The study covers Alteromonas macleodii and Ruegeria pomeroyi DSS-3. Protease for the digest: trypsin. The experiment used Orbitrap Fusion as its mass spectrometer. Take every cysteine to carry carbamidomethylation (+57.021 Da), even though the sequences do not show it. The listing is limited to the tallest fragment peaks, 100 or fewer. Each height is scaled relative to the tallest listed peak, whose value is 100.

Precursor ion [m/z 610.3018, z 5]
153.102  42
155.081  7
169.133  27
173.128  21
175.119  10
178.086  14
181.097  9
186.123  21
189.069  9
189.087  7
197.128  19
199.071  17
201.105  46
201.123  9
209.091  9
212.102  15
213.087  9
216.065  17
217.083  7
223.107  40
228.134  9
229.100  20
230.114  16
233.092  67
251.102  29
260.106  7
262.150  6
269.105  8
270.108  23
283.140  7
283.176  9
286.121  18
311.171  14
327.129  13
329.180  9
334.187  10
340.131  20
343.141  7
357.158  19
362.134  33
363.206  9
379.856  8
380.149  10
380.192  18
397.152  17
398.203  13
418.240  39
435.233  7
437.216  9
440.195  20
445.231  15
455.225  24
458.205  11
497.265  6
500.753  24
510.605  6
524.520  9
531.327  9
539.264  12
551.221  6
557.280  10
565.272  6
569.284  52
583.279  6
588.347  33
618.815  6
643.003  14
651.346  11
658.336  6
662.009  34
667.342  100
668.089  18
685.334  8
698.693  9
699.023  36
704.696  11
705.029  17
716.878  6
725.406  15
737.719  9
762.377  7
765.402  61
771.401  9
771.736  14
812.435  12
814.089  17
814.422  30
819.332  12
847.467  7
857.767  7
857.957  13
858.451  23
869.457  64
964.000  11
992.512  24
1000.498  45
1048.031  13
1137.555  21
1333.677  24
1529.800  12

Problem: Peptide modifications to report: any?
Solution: The answer is no.

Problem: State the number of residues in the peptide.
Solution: It has 30 residues.

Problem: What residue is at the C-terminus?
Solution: Residue: arginine (R).

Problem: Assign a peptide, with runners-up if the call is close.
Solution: YSEPMGATVQGPDGKPVPVHMGSHGIGVSR, probability 99%

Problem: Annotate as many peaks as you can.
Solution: 667.34 (y13++), 233.09 (b2-H2O), 869.46 (y9), 765.40 (y15++), 569.28 (y11++), 201.11 (internal PM-CO), 1000.50 (y10), 223.11 (a2), 418.24 (y4), 662.01 (y20+++), 362.13 (b3-H2O), 588.35 (y6), 814.42 (y25+++ iso1), 251.10 (b2), 169.13 (internal PV-CO), 500.75 (y10++), 1333.68 (y13), 992.51 (y20++), 858.45 (y17++ iso1), 270.11 (internal GPD), 173.13 (internal TV-CO), 186.12 (internal GK), 1137.56 (y11), 229.10 (internal PM), 197.13 (internal PV), 357.16 (internal PMGA), 286.12 (internal PMG), 814.09 (y25+++), 199.07 (internal SE-H2O), 705.03 (y21+++ iso1), 230.11 (internal GAT), 212.10 (internal GAT-H2O), 445.23 (y13+++), 725.41 (y7), 311.17 (internal TVQ-H2O), 771.74 (y23+++ iso1), 643.00 (y19+++), 398.20 (internal PDGK), 1048.03 (y21-NH3++), 857.96 (y17++), 327.13 (internal GPDG), 819.33 (b8-H2O), 812.44 (y8), 1529.80 (y15), 458.21 (internal PMGAT), 964.00 (y19++), 704.70 (y21+++), 175.12 (y1), 334.19 (internal PVH), 380.15 (b3), 531.33 (y5), 283.18 (internal GKP), 737.72 (y22+++), 213.09 (internal PD), 329.18 (internal TVQ), 189.07 (internal MG), 363.21 (y7++), 201.12 (internal TV), 771.40 (y23+++), 228.13 (internal VQ), 269.11 (internal HM), 379.86 (y11+++), 155.08 (internal GP), 435.23 (y9++), 857.77 (y26+++), 217.08 (internal SE), 189.09 (internal SE-CO), 283.14 (internal QGP), 260.11 (internal MGA), 262.15 (y2), 716.88 (y14++), 618.82 (y12++), 510.61 (y15+++), 658.34 (y13-H2O++)

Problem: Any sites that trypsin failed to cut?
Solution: Missed cleavages: none.

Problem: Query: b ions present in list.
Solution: b2 and b3.

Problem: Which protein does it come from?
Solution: Proline--tRNA ligase (proS, Q5LUD3, Ruegeria pomeroyi), residues 294 to 323.

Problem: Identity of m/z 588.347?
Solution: That peak, m/z 588.347, is y6: the last 6 residues (GIGVSR), charge 1+.